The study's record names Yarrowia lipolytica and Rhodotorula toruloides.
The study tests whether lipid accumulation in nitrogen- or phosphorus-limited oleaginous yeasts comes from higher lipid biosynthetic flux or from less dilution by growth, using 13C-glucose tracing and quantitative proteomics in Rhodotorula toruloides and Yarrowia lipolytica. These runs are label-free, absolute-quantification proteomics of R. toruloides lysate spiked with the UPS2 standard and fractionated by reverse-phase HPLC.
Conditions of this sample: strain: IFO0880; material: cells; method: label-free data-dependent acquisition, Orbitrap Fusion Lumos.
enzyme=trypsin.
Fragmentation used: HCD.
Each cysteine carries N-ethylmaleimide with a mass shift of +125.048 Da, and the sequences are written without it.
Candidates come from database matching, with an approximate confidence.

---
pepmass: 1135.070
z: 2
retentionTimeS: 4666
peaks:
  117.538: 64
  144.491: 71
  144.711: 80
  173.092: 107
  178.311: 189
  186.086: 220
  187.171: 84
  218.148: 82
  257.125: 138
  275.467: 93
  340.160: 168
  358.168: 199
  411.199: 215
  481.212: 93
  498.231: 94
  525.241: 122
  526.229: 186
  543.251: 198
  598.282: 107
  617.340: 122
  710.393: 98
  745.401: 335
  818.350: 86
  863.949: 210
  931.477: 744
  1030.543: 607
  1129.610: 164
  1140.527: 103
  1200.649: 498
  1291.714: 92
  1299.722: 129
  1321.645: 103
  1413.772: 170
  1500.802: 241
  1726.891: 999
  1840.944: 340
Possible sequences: {"NAATANPESNVAVVWGANWVAK": "high, 99%"}
Modifications: none; Molecular formula: C101H153N29O31; Theoretical neutral mass: 2268.1287 Da; Precursor neutral mass: 2268.125 Da; Stretches of unproven order: N1-A2, P7-E8, G16-A17, N18-V20, A21-K22
Annotation:
* 1726.891 = y16
* 931.477 = y8
* 1030.543 = y9
* 1200.649 = y11
* 1840.944 = y17
* 745.401 = y7
* 1500.802 = y14
* 186.086 = b2
* 411.199 = b5-H2O
* 863.949 = y16²⁺
* 358.168 = b4
* 543.251 = b6
* 526.229 = b6-NH3
* 1413.772 = y13
* 340.160 = b4-H2O
* 1129.610 = y10
* 257.125 = b3
* 1299.722 = y12
* 617.340 = y5
* 525.241 = b6-H2O
* 173.092 = internal AT
* 598.282 = internal PESNVA
* 1140.527 = b12
* 1321.645 = b14-NH3
* 218.148 = y2